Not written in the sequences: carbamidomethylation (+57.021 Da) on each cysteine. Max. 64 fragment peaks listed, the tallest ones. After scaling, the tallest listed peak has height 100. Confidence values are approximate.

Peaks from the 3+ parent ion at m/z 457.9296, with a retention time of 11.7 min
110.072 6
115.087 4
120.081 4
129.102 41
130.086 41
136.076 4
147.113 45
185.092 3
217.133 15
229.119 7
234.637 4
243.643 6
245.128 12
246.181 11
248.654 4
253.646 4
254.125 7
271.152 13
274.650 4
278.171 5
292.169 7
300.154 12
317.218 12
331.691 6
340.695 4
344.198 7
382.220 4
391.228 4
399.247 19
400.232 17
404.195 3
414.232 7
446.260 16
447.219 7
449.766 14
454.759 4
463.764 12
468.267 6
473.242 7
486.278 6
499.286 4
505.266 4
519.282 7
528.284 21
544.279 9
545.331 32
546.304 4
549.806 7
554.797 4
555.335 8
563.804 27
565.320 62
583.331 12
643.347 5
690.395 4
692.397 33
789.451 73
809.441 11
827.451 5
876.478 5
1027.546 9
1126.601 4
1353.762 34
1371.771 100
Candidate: NRKPSPFVEAVK
Conf.: very strong
Modified residues: none | Theoretical neutral mass: 1370.7670 Da | Precursor error: -0.0 ppm | Intensity explained: 82% | Bond coverage: 10 of 11 | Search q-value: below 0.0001 | Organism: Sordaria macrospora | Observed mass: 1370.767 Da
Peak identities: y1 (147.113), y2 (246.181), y3 (317.218), y4 (446.260), y5 (545.331), y6 (692.397), y7 (789.451), y8 (876.478), b2 (271.152), b3 (399.247), b4²⁺ (248.654), b5 (583.331), b5²⁺ (292.169), b6²⁺ (340.695), b7 (827.451), b7²⁺ (414.232), b8²⁺ (463.764), b9²⁺ (528.284), b10 (1126.601), b10²⁺ (563.804), y1-H2O (129.102), y1-NH3 (130.086), b2-NH3 (254.125), b3-NH3 (382.220), b5-H2O (565.320), b6-H2O²⁺ (331.691), b7-H2O (809.441), b8-H2O²⁺ (454.759), b9-H2O²⁺ (519.282), b10-H2O²⁺ (554.797), a5 (555.335), p (1371.771), internal-PS (185.092), internal-PF-CO (217.133), internal-VE (229.119), internal-PF (245.128), internal-VEA (300.154), internal-PFV (344.198), internal-PFVE (473.242), internal-PFVEA (544.279), internal-PFVEAV (643.347), imm(F) (120.081)

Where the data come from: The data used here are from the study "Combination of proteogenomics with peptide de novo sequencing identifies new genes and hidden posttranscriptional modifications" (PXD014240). The analysed material came from Sordaria macrospora. Cleaved with trypsin.